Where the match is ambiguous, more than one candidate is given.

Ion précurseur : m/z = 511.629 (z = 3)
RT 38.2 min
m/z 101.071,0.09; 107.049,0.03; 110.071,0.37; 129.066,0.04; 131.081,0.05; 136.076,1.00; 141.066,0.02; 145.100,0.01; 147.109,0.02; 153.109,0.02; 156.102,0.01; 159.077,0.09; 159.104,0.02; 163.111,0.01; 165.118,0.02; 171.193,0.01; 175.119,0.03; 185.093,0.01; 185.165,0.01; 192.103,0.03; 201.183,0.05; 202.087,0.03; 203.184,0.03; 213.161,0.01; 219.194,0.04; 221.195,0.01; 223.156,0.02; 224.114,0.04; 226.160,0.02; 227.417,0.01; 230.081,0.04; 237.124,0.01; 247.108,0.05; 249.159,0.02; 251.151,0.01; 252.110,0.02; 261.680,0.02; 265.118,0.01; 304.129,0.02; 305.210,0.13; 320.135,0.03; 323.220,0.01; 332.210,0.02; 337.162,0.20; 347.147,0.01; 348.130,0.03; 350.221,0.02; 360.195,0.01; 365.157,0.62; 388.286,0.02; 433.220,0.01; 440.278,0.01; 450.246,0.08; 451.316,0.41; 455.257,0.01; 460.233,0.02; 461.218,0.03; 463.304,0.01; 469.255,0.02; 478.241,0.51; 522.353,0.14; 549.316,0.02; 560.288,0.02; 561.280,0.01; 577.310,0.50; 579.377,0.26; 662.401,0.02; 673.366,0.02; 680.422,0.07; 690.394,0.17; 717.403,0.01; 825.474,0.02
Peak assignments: 451.316 y1; 226.160 y1++; 522.353 y2; 261.680 y2++; 579.377 y3; 680.422 y4; 365.157 b3; 478.241 b4; 577.310 b5; 690.394 b6; 825.474 y5-H2O; 347.147 b3-H2O; 348.130 b3-NH3; 460.233 b4-H2O; 461.218 b4-NH3; 560.288 b5-NH3; 673.366 b6-NH3; 337.162 a3; 450.246 a4; 549.316 a5; 662.401 a6; 101.071 int. GA-CO; 129.066 int. GA; 131.081 int. TG-CO; 141.066 int. TG-H2O; 159.077 int. TG; 185.165 int. IV-CO; 213.161 int. IV; 223.156 int. HI-CO; 224.114 int. NH-CO; 237.124 int. YT-CO; 247.108 int. YT-H2O; 251.151 int. HI; 252.110 int. NH; 265.118 int. YT; 463.304 int. HIVL; 110.071 imm. H; 136.076 imm. Y; 305.210 tag ion
Interpretation: (ac)-ANHIVLYTGAK(itraq8), 0.99
Formula: C63[13C]7H113N18[15N]O19
Calculated monoisotopic mass: 1531.8665 Da
Explained intensity: 89%
Bonds covered: 8 of 10
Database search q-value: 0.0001

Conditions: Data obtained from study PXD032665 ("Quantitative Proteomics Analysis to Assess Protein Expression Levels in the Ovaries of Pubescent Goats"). Derived from Capra hircus. Recorded for this sample: strain: Anhui white goat; material: ovary; itraq mix: prepubertal and pubertal ovaries. The digest was prepared with trypsin. The peptides were measured on Q Exactive HF.